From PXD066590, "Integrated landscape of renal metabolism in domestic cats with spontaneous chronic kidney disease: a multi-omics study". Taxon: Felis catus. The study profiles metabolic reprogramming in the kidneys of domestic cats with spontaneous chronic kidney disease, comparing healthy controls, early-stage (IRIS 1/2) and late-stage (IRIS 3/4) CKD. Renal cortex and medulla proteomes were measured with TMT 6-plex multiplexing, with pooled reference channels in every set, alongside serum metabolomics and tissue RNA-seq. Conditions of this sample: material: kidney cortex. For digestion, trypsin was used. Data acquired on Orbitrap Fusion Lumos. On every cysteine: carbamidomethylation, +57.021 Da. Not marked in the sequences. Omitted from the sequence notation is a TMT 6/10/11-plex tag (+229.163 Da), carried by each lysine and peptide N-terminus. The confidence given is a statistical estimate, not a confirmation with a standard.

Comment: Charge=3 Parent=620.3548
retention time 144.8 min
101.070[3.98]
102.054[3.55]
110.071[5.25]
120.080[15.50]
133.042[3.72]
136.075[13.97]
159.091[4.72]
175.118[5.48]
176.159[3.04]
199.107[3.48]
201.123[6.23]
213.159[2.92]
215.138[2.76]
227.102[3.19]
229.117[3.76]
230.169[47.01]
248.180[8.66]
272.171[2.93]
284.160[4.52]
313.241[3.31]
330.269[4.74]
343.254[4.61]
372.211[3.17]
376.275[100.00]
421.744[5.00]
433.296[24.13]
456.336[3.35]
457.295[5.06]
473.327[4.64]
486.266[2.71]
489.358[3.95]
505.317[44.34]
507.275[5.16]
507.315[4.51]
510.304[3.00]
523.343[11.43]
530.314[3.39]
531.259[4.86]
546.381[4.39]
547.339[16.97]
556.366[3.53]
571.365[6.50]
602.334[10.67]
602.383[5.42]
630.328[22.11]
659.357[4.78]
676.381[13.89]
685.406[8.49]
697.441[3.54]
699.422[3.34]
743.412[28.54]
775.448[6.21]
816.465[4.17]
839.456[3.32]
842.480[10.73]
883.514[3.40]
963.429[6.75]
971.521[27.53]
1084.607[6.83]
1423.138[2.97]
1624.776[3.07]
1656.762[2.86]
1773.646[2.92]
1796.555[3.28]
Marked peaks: [(376.28, "y1"), (433.30, "y2"), (547.34, "y3"), (676.38, "y4"), (775.45, "y5"), (531.26, "b3"), (630.33, "b4"), (743.41, "b5"), (842.48, "b6"), (971.52, "b7"), (1084.61, "b8"), (530.31, "y3-NH3"), (659.36, "y4-NH3"), (602.33, "a4"), (201.12, "EV-CO internal"), (213.16, "VI internal"), (229.12, "EV internal"), (102.05, "Imm-E"), (230.17, "cleaved tag")]
Top candidate: GDEVIVELVENGK (99%)
Modifications: only the fixed ones
Molecular formula: C76[13C]8H141N17[15N]2O27
Calculated monoisotopic mass: 1858.0453 Da
Precursor error: -1.5 ppm
Explained intensity: 57%
Protein match: Myosin heavy chain 11 (MYH11, A0ABI7XLU1)
Position in protein: 55-67
Residues whose order the peaks leave open: G1-E3